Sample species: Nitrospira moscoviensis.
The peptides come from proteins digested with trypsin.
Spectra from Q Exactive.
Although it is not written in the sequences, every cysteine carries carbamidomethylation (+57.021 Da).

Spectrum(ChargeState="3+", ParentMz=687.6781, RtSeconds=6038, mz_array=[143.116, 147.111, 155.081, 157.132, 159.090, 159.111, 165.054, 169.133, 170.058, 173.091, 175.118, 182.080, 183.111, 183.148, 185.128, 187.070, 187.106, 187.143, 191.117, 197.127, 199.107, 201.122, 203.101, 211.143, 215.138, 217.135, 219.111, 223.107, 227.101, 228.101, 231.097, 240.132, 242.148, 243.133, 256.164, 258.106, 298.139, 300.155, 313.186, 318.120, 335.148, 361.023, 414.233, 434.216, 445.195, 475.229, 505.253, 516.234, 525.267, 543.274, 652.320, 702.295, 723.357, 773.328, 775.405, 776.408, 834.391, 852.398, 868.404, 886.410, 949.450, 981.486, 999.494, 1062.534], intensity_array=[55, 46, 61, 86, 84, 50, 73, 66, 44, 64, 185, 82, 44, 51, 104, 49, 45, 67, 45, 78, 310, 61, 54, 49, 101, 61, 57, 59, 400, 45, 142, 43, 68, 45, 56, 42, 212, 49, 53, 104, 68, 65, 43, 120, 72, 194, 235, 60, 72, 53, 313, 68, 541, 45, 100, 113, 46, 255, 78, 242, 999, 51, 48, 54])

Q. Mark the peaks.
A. 949.45 is y(8), 723.36 is y(6), 227.10 is internal PE, 652.32 is y(5), 199.11 is internal PE-CO, 852.40 is y(7), 886.41 is b(9), 505.25 is y(4), 298.14 is internal PEA, 475.23 is y(8)^2+, 175.12 is y(1), 231.10 is internal ET, 434.22 is y(3), 318.12 is y(2)-NH3, 185.13 is b(2), 215.14 is internal TL, 157.13 is a(2), 197.13 is internal TL-H2O, 868.40 is b(9)-H2O, 525.27 is b(6)-H2O, 335.15 is y(2), 187.14 is internal TL-CO, 219.11 is internal AF, 256.16 is b(3), 203.10 is internal ET-CO, 1062.53 is y(9), 313.19 is b(4), 543.27 is b(6), 183.15 is internal LP-CO, 981.49 is b(10)-H2O, 187.07 is internal GE, 211.14 is internal LP, 999.49 is b(10), 834.39 is y(7)-H2O, 191.12 is internal AF-CO, 258.11 is internal AGE

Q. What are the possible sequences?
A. LAAGETLDDILPEAFAVCR (99%)

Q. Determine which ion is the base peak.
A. At m/z 949.450 the ion is y(8), which denotes the last 8 residues (PEAFAVCR), charge 1+.

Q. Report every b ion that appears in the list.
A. b2, b3, b4, b6, b9 and b10.

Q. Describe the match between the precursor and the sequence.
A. By calculation the m/z is 687.6822, which means an error of -6.0 ppm.

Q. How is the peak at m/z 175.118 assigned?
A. It is y(1) at m/z 175.118: the last residue (R), charge 1+.